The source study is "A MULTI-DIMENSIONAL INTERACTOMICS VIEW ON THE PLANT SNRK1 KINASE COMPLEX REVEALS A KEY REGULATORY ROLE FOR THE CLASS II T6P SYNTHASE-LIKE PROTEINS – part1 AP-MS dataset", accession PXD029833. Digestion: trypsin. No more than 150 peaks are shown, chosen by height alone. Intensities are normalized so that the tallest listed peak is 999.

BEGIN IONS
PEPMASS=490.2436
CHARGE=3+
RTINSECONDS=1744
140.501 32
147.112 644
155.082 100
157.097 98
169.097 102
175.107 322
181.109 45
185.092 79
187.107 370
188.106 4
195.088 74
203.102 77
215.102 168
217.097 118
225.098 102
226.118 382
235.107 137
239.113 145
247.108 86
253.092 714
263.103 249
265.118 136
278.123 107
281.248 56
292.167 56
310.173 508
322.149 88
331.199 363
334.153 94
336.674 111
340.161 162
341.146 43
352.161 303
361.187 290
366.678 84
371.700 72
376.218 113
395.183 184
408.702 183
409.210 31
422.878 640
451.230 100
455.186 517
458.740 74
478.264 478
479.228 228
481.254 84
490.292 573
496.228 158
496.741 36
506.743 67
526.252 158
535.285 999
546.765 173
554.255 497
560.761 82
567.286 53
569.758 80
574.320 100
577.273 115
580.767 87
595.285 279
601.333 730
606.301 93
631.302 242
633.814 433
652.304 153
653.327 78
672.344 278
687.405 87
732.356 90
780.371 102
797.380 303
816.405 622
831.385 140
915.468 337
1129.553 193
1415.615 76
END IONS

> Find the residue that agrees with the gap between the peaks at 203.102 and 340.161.
The distance between the peaks is 137.059, which fits the residue mass of histidine (H), 137.059.

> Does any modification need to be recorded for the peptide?
No, none.

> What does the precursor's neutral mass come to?
Result 1467.709 Da; calc: (m/z − 1.00728) × 3.

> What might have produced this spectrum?
TTHDVVGSHGPAYK (confidence 0.99)

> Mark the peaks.
y1 147.112 | internal GP 155.082 | internal VG 157.097 | internal PA 169.097 | a2 175.107 | b2-18 185.092 | internal DV-28 187.107 | internal HG 195.088 | b2 203.102 | internal DV 215.102 | internal SH 225.098 | internal GPA 226.118 | internal AY 235.107 | internal TH 239.113 | internal HD 253.092 | y2 310.173 | b3-18 322.149 | y6^2 336.674 | b3 340.161 | internal HDV 352.161 | y8^2 408.702 | y12^3 422.878 | internal HDVV 451.230 | b4 455.186 | y4 478.264 | b10^2 496.228 | y5 535.285 | b5 554.255 | y12^2 633.814 | b6 653.327 | y6 672.344 | b8 797.380 | y8 816.405 | y9 915.468 | y11 1129.553